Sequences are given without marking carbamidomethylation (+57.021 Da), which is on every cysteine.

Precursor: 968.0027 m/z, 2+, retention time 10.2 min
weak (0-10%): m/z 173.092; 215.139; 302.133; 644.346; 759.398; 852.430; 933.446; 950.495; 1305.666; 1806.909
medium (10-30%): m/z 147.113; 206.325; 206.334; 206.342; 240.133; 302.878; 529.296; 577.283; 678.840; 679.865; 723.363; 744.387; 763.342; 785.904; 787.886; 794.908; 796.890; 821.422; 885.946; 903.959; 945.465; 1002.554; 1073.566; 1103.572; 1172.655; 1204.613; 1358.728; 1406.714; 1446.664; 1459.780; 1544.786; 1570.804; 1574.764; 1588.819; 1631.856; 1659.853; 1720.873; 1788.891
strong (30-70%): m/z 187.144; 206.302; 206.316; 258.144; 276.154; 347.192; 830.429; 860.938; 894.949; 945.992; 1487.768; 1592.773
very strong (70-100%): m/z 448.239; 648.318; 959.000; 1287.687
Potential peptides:
1. TLKGETTTK(ac)AVDAETAEK	unlikely, 35%
What each peak is: 147.113 = y1, 173.092 = int. TA, 187.144 = a2, 215.139 = b2, 258.144 = y2-18, 276.154 = y2, 302.133 = int. AET, 347.192 = y3, 448.239 = y4, 529.296 = b5, 577.283 = y5, 644.346 = b12^2, 648.318 = y6, 679.865 = b13^2, 744.387 = b14^2, 763.342 = y7, 785.904 = b15-18^2, 787.886 = y15-18^2, 794.908 = b15^2, 796.890 = y15^2, 821.422 = b16-18^2, 830.429 = b16^2, 852.430 = y16-17^2, 860.938 = y16^2, 885.946 = b17-18^2, 894.949 = b17^2, 933.446 = y9, 959.000 = p-18^2, 1002.554 = b9, 1103.572 = y10, 1172.655 = b11, 1204.613 = y11, 1287.687 = b12, 1305.666 = y12, 1358.728 = b13, 1406.714 = y13, 1459.780 = a14, 1487.768 = b14, 1570.804 = b15-18, 1574.764 = y15-18, 1588.819 = b15, 1592.773 = y15, 1631.856 = a16, 1659.853 = b16, 1720.873 = y16, 1788.891 = b17

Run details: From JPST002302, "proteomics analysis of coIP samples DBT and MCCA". Origin (species): Mus musculus. Experimental condition: genotype: wild type; treatment: IgG control pull-down. The digest was prepared with trypsin. Which instrument and fragmentation? Q Exactive and HCD.